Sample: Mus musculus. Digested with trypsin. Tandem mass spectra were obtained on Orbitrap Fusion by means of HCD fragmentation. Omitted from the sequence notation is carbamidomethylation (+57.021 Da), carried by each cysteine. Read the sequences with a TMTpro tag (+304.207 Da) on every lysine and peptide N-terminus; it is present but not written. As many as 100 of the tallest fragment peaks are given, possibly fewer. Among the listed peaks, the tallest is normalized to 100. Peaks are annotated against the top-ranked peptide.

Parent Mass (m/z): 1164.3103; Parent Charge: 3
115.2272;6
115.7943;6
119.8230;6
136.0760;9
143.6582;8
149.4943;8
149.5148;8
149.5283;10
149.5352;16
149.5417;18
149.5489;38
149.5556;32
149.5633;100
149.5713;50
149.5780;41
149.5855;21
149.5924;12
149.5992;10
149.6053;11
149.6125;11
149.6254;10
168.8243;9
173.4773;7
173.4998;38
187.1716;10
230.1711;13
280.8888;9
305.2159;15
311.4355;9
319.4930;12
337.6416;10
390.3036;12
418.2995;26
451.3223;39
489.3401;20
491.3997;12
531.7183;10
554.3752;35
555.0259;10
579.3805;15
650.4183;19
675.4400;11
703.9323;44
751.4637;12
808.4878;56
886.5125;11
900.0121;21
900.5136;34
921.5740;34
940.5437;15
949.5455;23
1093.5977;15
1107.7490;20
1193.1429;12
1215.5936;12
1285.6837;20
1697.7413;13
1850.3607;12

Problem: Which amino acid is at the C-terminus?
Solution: Lysine, written K.

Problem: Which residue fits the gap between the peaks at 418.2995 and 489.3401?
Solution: Taking the difference yields 71.0406, in agreement with alanine (A), residue mass 71.0371.

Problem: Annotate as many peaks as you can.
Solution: 808.4878 y5, 703.9323 b8 2+, 451.3223 y1, 554.3752 b5 2+, 921.5740 y6, 900.5136 b12 2+ 13C, 418.2995 b1, 949.5455 b13 2+, 900.0121 b12 2+, 1107.7490 b5, 489.3401 b2, 1285.6837 b19 2+, 650.4183 y3, 940.5437 b13-H2O 2+, 579.3805 y2, 1093.5977 b15 2+, 305.2159 tag ion, 390.3036 a1, 751.4637 y4, 1193.1429 b17 2+, 675.4400 b4, 136.0760 Imm-Y

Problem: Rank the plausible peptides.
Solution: IASVKPSDAGTYVCQAQNALGTAQK
Assignment confidence: 0.99
Other candidates: nothing close

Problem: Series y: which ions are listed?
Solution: y1, y2, y3, y4, y5 and y6.